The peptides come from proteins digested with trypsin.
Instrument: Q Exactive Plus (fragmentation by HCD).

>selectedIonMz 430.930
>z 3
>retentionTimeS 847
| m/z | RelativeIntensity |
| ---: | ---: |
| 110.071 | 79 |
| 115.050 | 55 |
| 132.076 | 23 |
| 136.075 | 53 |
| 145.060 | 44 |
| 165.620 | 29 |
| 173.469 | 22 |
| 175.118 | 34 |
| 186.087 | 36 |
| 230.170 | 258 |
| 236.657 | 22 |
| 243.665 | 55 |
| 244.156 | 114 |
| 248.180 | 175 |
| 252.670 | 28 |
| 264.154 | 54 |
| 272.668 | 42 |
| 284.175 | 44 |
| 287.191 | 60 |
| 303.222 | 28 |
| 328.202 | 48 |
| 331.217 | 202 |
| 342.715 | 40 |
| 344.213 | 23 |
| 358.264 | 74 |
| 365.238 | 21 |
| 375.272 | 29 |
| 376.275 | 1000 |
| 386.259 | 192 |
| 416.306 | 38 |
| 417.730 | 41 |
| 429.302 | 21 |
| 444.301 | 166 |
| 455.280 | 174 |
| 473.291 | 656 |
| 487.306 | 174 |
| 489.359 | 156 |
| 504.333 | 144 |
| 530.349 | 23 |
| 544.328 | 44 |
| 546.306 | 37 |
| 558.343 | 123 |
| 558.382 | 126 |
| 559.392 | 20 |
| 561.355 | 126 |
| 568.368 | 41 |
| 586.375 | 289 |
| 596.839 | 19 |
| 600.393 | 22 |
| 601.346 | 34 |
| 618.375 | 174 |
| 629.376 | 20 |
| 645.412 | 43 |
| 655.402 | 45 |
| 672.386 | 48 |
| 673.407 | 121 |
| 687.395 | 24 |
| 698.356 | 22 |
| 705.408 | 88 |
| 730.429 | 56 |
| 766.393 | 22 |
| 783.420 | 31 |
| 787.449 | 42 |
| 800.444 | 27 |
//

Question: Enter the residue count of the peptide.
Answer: The peptide is 9 residues long.

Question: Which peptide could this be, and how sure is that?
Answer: [TMT6plex]-GVSLSGGQK[TMT6plex] - very strong, 99%

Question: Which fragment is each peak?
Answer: int(GG) 115.05, int(SG) 145.06, int(GQ) 186.09, intact tag 230.17, y(2)-17^2 244.16, y(2)^2 252.67, y(3)-17^2 272.67, b(1) 287.19, a(2) 358.26, y(1) 376.28, b(2) 386.26, b(3)-18 455.28, b(3) 473.29, y(2)-17 487.31, y(2) 504.33, y(3)-17 544.33, a(4) 558.38, y(3) 561.36, b(4)-18 568.37, b(4) 586.38, y(4)-17 601.35, y(4) 618.38, a(5) 645.41, b(5)-18 655.40, b(5) 673.41, y(5)-18 687.40, y(5) 705.41, b(6) 730.43, b(7) 787.45

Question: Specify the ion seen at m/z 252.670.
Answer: m/z 252.670 represents y(2)^2, namely the last 2 residues (QK), charge 2+.